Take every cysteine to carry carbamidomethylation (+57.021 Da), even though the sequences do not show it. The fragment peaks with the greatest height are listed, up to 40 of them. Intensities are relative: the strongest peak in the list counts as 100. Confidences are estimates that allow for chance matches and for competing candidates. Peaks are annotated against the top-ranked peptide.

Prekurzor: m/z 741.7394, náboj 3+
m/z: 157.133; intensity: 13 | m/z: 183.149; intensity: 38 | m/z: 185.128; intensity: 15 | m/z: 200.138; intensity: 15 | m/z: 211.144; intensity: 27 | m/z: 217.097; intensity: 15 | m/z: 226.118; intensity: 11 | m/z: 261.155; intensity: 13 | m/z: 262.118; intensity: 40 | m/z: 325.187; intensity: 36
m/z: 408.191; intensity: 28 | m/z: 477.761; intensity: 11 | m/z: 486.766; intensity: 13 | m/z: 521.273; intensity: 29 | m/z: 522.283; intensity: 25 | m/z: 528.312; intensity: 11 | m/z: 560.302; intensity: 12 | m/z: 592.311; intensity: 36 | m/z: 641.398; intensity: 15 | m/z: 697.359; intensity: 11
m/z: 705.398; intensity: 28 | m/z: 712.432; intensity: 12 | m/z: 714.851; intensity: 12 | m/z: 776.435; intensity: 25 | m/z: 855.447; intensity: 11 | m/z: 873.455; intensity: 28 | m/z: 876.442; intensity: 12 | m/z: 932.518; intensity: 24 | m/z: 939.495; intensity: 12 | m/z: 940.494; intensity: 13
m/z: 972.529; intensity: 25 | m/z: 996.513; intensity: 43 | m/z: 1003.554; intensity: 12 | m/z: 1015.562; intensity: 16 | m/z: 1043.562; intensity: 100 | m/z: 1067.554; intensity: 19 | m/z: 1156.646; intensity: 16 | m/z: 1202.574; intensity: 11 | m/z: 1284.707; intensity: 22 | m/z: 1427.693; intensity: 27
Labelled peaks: y2 +NK (261.155) | y3 +M[Oxidation] (408.191) | y4 +L (521.273) | y5 +A (592.311) | y6 +L (705.398) | y7 +A (776.435) | y8 +Y (939.495) | y9 +G (996.513) | y10 +A (1067.554) | b7 (873.455) | b8 +V (972.529) | b8^2+ (486.766) | b9 +A (1043.562) | b9^2+ (522.283) | b10 +I (1156.646) | b12 +AG (1284.707) | y5-64 (528.312) | y6-64 (641.398) | y7-64 (712.432) | y9-64 (932.518) | y10-64 (1003.554) | b7-18 (855.447) | b8-18^2+ (477.761) | a2 (200.138) | a9 (1015.562) | AI-28 internal (157.133) | AI internal (185.128) | y8 isotope (940.494)
Match: NLQRPYTVAIAGYALALM[Oxidation]NK [very high, 99%]
Modified residues: oxidation on M18 | Molecular formula: C100H163N27O28S | Precursor mass error: +3.7 ppm | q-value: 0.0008 | Neutral mass: 2222.196 Da | Specificity: one end was not made by the enzyme

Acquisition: Proteins were digested with trypsin. Analysis was carried out on Q Exactive Plus.